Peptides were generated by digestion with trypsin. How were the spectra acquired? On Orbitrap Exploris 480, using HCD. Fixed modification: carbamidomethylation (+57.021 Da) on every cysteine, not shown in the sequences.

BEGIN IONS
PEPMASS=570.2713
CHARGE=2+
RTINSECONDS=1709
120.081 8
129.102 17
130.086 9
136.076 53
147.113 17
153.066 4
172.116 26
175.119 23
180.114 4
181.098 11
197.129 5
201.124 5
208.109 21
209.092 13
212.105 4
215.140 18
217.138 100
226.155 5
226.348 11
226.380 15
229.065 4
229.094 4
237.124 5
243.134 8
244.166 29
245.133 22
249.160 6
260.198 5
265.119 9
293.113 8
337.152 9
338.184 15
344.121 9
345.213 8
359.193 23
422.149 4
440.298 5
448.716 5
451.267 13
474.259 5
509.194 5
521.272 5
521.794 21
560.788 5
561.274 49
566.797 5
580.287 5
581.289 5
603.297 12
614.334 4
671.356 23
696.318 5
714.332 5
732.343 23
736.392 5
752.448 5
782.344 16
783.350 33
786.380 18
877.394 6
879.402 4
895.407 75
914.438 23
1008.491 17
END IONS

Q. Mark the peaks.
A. 129.102 = y1-H2O, 130.086 = y1-NH3, 136.076 = imm. Y, 147.113 = y1, 217.138 = a2, 226.155 = y2-H2O, 244.166 = y2, 245.133 = b2, 265.119 = YE-CO internal, 293.113 = YE internal, 345.213 = y3, 474.259 = y4, 603.297 = y5, 714.332 = y6-H2O, 732.343 = y6, 877.394 = y7-H2O, 895.407 = y7, 1008.491 = y8

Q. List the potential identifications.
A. MLYEEETPK
Certainty: firm

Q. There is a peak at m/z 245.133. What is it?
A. The ion observed at m/z 245.133 is b2. It represents the first 2 residues (ML), charge 1+.